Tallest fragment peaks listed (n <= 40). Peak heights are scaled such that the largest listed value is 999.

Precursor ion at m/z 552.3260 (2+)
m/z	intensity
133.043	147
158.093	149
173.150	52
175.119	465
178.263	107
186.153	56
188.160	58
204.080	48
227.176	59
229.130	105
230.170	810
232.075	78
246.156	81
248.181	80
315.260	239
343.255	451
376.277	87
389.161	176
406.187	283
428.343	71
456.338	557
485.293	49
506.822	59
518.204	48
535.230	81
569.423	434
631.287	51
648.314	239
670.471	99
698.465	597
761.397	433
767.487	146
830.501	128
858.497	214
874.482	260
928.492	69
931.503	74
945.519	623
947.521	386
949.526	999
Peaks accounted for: 175.119 [y1], 246.156 [y2], 406.187 [y3], 535.230 [y4], 648.314 [y5], 761.397 [y6], 343.255 [b1], 456.338 [b2], 569.423 [b3], 698.465 [b4], 858.497 [b5], 158.093 [y1-17], 229.130 [y2-17], 389.161 [y3-17], 518.204 [y4-17], 631.287 [y5-17], 315.260 [a1], 428.343 [a2], 670.471 [a4], 830.501 [a5], 204.080 [C(+57.02)A-28 internal], 227.176 [IL internal], 232.075 [C(+57.02)A internal], 133.043 [C(cam) immonium], 230.170 [cleaved tag]
Rank 1: (+229.16)-LILEC(+57.02)AR (possible, 45%); alternatively (+229.16)-LLLEC(+57.02)AR (possible, 45%)

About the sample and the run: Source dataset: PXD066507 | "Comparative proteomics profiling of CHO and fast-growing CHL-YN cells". This sample is of Cricetulus griseus origin. Proteins were digested with trypsin. The measurements used Orbitrap Fusion Lumos as the mass spectrometer and HCD for fragmentation.